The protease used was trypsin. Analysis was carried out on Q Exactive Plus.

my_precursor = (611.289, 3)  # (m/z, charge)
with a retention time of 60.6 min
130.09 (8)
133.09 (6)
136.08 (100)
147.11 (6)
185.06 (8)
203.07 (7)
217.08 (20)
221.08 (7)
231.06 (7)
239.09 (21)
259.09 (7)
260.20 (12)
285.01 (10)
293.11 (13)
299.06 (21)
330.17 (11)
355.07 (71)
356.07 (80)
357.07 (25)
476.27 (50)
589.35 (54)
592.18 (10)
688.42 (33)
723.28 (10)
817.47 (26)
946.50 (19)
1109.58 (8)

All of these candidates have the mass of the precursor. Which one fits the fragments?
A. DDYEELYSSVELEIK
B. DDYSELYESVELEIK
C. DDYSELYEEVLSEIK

Which one? C, DDYSELYEEVLSEIK. Count the b and y ions that match: 4 for A, 7 for B and 10 for C.

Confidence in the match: 99%
Fragment annotation:
- Y immonium, 136.08
- y5, 589.35
- y4, 476.27
- y6, 688.42
- y7, 817.47
- int(SE), 217.08
- y8, 946.50
- int(YE), 293.11
- y2, 260.20
- int(SEL), 330.17
- b6, 723.28
- b5-H2O, 592.18
- y1-NH3, 130.09
- y9, 1109.58
- a2, 203.07
- b2, 231.06
- int(EE), 259.09
- y1, 147.11